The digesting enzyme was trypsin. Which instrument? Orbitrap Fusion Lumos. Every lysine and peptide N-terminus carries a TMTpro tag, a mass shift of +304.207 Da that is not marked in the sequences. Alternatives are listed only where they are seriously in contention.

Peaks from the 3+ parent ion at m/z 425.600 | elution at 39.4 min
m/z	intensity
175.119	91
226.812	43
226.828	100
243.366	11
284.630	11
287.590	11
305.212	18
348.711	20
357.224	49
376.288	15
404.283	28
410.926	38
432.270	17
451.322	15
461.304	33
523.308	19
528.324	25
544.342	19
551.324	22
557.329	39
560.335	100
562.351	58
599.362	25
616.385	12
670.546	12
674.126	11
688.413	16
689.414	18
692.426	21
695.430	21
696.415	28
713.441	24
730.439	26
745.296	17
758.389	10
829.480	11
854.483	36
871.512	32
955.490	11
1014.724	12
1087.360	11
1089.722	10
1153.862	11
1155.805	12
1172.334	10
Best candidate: VGTPAITRR
ID confidence: 99%
Not ruled out: none close
Modified residues: only the fixed ones
Molecular formula: C49[13C]7H100N16[15N]2O15
Calculated monoisotopic mass: 1273.7791 Da
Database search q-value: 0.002
Neutral mass: 1273.778 Da
Peak labels:
175.119	91	y1
226.812	43	unassigned
226.828	100	unassigned
243.366	11	unassigned
284.630	11	unassigned
287.590	11	unassigned
305.212	18	whole tag
348.711	20	y6-NH3++
357.224	49	y6++
376.288	15	a1
404.283	28	b1
410.926	38	unassigned
432.270	17	y3
451.322	15	unassigned
461.304	33	b2
523.308	19	unassigned
528.324	25	y4-NH3
544.342	19	b3-H2O
551.324	22	unassigned
557.329	39	unassigned
560.335	100	unassigned
562.351	58	b3
599.362	25	y5-NH3
616.385	12	y5
670.546	12	unassigned
674.126	11	unassigned
688.413	16	unassigned
689.414	18	unassigned
692.426	21	unassigned
695.430	21	y6-H2O
696.415	28	y6-NH3
713.441	24	y6
730.439	26	b5
745.296	17	unassigned
758.389	10	unassigned
829.480	11	unassigned
854.483	36	y8-NH3
871.512	32	y8
955.490	11	unassigned
1014.724	12	unassigned
1087.360	11	unassigned
1089.722	10	unassigned
1153.862	11	unassigned
1155.805	12	unassigned
1172.334	10	unassigned